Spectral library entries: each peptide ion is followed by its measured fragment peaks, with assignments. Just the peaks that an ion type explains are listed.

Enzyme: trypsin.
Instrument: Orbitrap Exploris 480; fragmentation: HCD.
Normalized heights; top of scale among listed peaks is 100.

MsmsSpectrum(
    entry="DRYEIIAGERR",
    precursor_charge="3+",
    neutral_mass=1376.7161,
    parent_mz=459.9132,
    mass=[102.055, 112.087, 136.076, 166.113, 175.119, 407.747, 421.568, 472.264, 553.800, 564.240, 571.291, 602.313, 677.325, 790.414, 1047.511],
    rel_int=[53, 17, 26, 68, 100, 19, 42, 16, 42, 44, 35, 15, 57, 20, 15],
    ion=["immonium E", "immonium R-NH3", "immonium Y", "y2^2", "y1", "y7^2", "y10^3", "y8^2", "y9^2", "b4", "y5-NH3", "b10^2", "b5", "b6", "b9"]
)
Conf.: 0.99

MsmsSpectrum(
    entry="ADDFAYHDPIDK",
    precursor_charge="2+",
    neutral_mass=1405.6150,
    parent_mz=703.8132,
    mass=[110.071, 120.081, 129.102, 130.087, 147.113, 159.076, 187.071, 235.107, 244.128, 253.092, 262.139, 302.098, 326.169, 416.155, 421.171, 449.163, 472.276, 520.201, 553.268, 587.302, 610.784, 724.362, 820.327, 887.419, 935.352, 958.463, 1145.490, 1260.502, 1261.506],
    rel_int=[15, 20, 33, 18, 40, 11, 19, 19, 11, 9, 60, 55, 9, 9, 18, 19, 100, 18, 15, 26, 15, 39, 11, 44, 59, 39, 14, 11, 12],
    ion=["immonium H", "immonium F", "y1-H2O", "y1-NH3", "y1", "a2", "b2", "internal AY", "y2-H2O", "internal HD", "y2", "b3", "internal DPI", "internal YHD", "a4", "b4", "y4", "b5", "y9^2", "y5", "y10^2", "y6", "b7", "y7", "b8", "y8", "b10", "b11", "b11 isotope"]
)
Conf.: 0.99

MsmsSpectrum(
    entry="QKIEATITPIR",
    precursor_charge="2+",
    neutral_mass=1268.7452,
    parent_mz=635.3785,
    mass=[102.055, 175.119, 239.149, 240.133, 257.160, 288.202, 353.218, 370.245, 385.256, 482.260, 486.303, 599.386, 626.379, 626.881, 700.435, 771.471, 900.513, 1013.597],
    rel_int=[9, 42, 55, 49, 11, 29, 19, 24, 19, 10, 25, 22, 90, 99, 40, 55, 92, 100],
    ion=["immonium E", "y1", "b2-H2O", "b2-NH3", "b2", "y2", "b3-NH3", "b3", "y3", "b4-NH3", "y4", "y5", "parent-H2O^2", "parent-H2O^2 isotope", "y6", "y7", "y8", "y9"]
)
Conf.: 0.99

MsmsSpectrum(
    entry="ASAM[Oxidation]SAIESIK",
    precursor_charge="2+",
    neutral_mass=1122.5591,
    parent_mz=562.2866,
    mass=[129.102, 130.086, 131.081, 147.113, 159.076, 212.102, 329.219, 476.274, 660.394, 747.423, 894.456, 965.493],
    rel_int=[82, 24, 37, 55, 45, 79, 30, 21, 32, 100, 39, 22],
    ion=["y1-H2O", "y1-NH3", "a2", "y1", "b2", "b3-H2O", "y3-H2O", "y4", "y6", "y7", "y8", "y9"]
)
Conf.: 0.99

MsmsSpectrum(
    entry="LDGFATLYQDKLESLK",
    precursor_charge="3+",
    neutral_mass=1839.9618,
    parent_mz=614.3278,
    mass=[120.081, 129.102, 130.086, 136.075, 147.113, 173.092, 177.102, 187.143, 201.123, 205.097, 215.139, 229.118, 260.197, 276.134, 286.139, 320.121, 347.228, 377.180, 405.211, 472.253, 476.272, 562.303, 587.283, 618.845, 669.369, 704.885, 717.451, 739.357, 778.420, 791.388, 806.931, 832.475, 855.438, 864.446, 943.512, 960.529, 1123.597, 1236.684, 1337.723],
    rel_int=[65, 41, 19, 24, 59, 11, 26, 19, 94, 20, 16, 100, 12, 11, 42, 25, 28, 14, 20, 14, 12, 17, 13, 12, 33, 60, 19, 15, 14, 13, 60, 33, 11, 52, 13, 42, 82, 30, 19],
    ion=["immonium F", "y1-H2O", "y1-NH3", "immonium Y", "y1", "internal AT", "internal GF-CO", "internal TL-CO", "a2", "internal GF", "internal TL", "b2", "y2", "internal GFA", "b3", "internal DGF", "y3", "internal GFAT", "internal LYQ", "y8-NH3^2", "y4", "y9^2", "b6-H2O", "y10^2", "y11^2", "y12^2", "y6", "b13-NH3^2", "y13^2", "b14^2", "y14^2", "y7", "y15-H2O^2", "y15^2", "y8-NH3", "y8", "y9", "y10", "y11"]
)
Conf.: 0.99